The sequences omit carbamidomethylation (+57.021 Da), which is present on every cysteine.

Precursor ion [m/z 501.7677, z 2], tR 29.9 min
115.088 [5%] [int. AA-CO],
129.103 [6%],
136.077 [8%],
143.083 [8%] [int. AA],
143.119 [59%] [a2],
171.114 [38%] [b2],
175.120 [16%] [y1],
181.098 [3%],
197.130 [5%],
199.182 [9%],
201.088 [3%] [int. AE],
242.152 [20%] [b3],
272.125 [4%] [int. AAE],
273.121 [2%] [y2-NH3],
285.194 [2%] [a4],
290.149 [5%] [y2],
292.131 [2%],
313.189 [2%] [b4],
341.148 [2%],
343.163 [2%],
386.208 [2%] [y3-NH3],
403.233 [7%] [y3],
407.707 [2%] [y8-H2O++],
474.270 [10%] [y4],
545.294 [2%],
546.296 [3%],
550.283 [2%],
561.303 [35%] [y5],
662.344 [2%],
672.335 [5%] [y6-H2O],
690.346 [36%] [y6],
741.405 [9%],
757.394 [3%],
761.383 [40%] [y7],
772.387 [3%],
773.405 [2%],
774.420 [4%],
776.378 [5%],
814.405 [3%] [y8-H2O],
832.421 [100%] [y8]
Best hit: AVAAESALDR [0.99]
Share of listed intensity explained: 85%; Neutral mass: 1001.521 Da; Residues whose order the peaks leave open: A1-V2

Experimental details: Sample organism: Homo sapiens. Fragmentation = HCD.